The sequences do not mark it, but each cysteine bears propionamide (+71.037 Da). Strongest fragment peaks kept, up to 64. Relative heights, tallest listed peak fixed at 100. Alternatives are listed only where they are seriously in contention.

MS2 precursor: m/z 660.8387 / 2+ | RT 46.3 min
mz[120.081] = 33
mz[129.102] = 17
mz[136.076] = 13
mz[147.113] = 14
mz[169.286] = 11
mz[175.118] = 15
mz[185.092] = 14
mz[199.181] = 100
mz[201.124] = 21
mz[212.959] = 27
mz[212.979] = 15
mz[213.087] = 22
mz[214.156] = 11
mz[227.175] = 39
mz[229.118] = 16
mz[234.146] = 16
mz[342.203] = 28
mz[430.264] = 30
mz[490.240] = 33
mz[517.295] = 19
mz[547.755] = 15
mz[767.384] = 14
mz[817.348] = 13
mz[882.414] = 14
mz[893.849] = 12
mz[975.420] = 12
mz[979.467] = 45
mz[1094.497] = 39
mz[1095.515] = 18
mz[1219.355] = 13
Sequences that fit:
1. IIDPDSYSPVSK [high]
PTMs: none | Monoisotopic mass: 1319.6609 Da | Mass error: +1.5 ppm | Protein: SH3 domain and tetratricopeptide repeats 2 (SH3TC2, A0A3Q1NCD6) | Organism: Bos taurus
Fragment ions: 129.102 -> y1-H2O, 136.076 -> Y immonium, 147.113 -> y1, 185.092 -> internal SP, 199.181 -> a2, 201.124 -> internal ID-CO, 213.087 -> internal DP, 227.175 -> b2, 229.118 -> internal ID, 234.146 -> y2, 342.203 -> b3, 430.264 -> y4, 490.240 -> y9++, 517.295 -> y5, 547.755 -> y10++, 767.384 -> y7, 882.414 -> y8, 979.467 -> y9, 1094.497 -> y10

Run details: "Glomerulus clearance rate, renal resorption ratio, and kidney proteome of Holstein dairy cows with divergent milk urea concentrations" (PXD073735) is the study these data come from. In terms of species, the sample is from Bos taurus. Sample details: strain: German Holstein; material: kidney cortex and medulla; medium: total mixed ration, 15% crude protein. Peptides were generated by digestion with trypsin. Instrument | Q Exactive HF.